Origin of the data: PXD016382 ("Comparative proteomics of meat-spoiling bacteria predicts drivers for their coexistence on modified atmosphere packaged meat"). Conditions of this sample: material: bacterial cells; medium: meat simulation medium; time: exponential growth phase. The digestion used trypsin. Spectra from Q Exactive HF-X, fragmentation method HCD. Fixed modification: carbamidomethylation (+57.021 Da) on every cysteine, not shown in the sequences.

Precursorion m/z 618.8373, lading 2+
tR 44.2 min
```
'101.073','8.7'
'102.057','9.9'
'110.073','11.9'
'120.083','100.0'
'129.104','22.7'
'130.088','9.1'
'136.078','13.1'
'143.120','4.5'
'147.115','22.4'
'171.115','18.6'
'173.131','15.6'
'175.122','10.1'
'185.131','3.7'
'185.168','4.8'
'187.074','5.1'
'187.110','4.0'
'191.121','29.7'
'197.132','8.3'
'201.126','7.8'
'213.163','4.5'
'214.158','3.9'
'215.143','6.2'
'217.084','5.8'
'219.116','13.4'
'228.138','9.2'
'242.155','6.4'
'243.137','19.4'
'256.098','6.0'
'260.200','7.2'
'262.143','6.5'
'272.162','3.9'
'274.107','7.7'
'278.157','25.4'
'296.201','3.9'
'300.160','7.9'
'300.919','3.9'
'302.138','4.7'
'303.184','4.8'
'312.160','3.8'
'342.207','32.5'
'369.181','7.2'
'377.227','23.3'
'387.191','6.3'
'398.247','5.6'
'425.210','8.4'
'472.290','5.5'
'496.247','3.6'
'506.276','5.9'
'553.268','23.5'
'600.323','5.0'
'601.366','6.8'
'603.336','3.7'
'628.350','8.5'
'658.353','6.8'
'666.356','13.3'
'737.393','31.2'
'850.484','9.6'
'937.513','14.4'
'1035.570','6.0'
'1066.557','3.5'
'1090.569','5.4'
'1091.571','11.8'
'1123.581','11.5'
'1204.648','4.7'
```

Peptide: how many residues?
It has 12 residues.

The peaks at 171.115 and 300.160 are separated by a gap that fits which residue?
The gap equals 129.045 and corresponds to glutamate (E), which has a residue mass of 129.043.

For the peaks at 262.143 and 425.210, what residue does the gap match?
Peak-to-peak difference 163.067; matches tyrosine (Y), residue mass 163.063.

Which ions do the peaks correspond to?
y1 = 147.115 | y2 = 262.143 | y3 = 425.210 | y4 = 496.247 | y5 = 553.268 | y6 = 666.356 | y7 = 737.393 | y8 = 850.484 | y9 = 937.513 | y10 = 1066.557 | y11 = 1123.581 | b2 = 171.115 | b3 = 300.160 | b4 = 387.191 | y1-H2O = 129.104 | y1-NH3 = 130.088 | b4-H2O = 369.181 | a2 = 143.120 | a3 = 272.162 | AIG internal = 242.155 | GES-H2O internal = 256.098 | GES internal = 274.107 | E immonium = 102.057 | Y immonium = 136.078

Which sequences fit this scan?
LGESIAIGAYDK
Estimated probability: 99%

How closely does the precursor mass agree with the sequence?
Error in ppm: +16.4 (calculated m/z 618.8272).

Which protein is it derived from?
Putative peptidoglycan glycosyltransferase (Penicillin-binding protein) (BTBSAS_210019, A0A2X0QIQ3, Brochothrix thermosphacta), residues 492 to 503 (shared; other genes: 1).

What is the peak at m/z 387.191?
m/z: 387.191 | Ion: b4 | Description: the first 4 residues (LGES), charge 1+